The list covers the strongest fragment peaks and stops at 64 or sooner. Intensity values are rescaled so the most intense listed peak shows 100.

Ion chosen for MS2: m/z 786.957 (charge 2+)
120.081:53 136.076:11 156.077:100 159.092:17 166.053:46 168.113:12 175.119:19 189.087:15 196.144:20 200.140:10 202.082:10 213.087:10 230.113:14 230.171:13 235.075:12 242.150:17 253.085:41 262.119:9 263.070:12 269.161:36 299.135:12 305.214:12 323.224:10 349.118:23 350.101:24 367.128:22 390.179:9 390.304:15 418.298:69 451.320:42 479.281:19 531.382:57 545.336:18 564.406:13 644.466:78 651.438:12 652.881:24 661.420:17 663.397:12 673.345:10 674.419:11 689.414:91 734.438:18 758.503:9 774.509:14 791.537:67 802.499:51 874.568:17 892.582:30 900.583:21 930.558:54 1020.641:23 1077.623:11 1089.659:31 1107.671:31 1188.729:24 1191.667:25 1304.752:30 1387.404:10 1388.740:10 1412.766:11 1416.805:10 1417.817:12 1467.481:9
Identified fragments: 156.077 is y1 +H; 269.161 is y2 +L; 479.281 is b2 +[TMTpro]-SS; 689.414 is b4 +PL; 802.499 is b5 +I; 930.558 is b6 +Q; 1077.623 is b7 +F; 1191.667 is b8 +N; 1304.752 is b9 +L; 661.420 is a4; 774.509 is a5; 390.179 is internal-QFN; 120.081 is immonium F; 305.214 is cleaved tag
Candidate: [TMTpro]-SSPLIQFNLLH
Certainty: confident, 99%
Theoretical neutral mass: 1571.8996 Da; Share of listed intensity explained: 33%; Backbone bonds with an ion: 8 of 10; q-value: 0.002; Specificity: one end was not made by the enzyme

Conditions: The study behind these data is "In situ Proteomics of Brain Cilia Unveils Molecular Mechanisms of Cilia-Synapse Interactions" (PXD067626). Sampled organism(s): Mus musculus. Experimental condition: extract: streptavidin-enriched biotinylated proteins; fraction: fraction 11. Protein cleavage by trypsin. MS2 fragmentation method: HCD.